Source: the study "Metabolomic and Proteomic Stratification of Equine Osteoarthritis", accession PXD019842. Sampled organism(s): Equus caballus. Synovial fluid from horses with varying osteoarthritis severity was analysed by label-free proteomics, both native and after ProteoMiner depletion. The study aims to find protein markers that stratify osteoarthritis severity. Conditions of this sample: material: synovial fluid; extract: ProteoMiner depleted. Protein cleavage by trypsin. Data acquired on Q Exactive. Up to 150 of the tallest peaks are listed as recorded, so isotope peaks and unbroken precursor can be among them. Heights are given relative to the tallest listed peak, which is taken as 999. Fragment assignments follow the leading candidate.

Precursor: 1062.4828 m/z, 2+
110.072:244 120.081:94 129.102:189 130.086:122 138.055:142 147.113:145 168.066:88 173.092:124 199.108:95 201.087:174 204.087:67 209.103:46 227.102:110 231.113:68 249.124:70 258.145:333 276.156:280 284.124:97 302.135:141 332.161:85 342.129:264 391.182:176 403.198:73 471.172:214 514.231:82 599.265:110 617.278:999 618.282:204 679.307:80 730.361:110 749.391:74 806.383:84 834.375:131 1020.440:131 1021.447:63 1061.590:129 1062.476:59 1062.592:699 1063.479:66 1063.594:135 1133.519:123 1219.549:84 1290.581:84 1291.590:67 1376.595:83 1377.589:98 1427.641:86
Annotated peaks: 110.072 (imm(H)); 120.081 (imm(F)); 129.102 (y1-H2O+); 130.086 (y1-NH3+); 147.113 (y1+); 173.092 (a2+); 199.108 (int. PE-CO); 201.087 (b2+); 209.103 (int. HA); 227.102 (int. PE); 231.113 (int. TF-H2O); 249.124 (int. TF); 258.145 (y2-H2O+); 276.156 (y2+); 284.124 (b3-H2O+); 302.135 (b3+); 342.129 (int. PED); 391.182 (y3+); 471.172 (int. PEDE); 599.265 (y5-H2O+); 617.278 (y5+); 618.282 (y5+ iso1); 679.307 (b6-H2O+); 730.361 (y6+); 806.383 (a7+); 834.375 (b7+); 1020.440 (b9+); 1021.447 (b9+ iso1); 1062.476 (prec++); 1133.519 (b10+); 1219.549 (y10+); 1290.581 (y11+); 1291.590 (y11+ iso1); 1376.595 (b12-H2O+); 1377.589 (b12-H2O+ iso1); 1427.641 (y12+)
Peptide: AETFTFHADIC(cam)TLPEDEK
Chance of being right: 0.99
Other candidates: none close
PTMs: carbamidomethylation on C11; Elemental formula: C93H138N22O33S; Error: -0.3 ppm; Bonds covered: 12 of 17; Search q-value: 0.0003; Protein: Albumin (ALB, P35747); Location: 527-544; Taxon: Equus caballus; Observed mass: 2122.951 Da; Order not fixed by the main ion series: A1-E2, F4-F6, C11-T12, P14-E15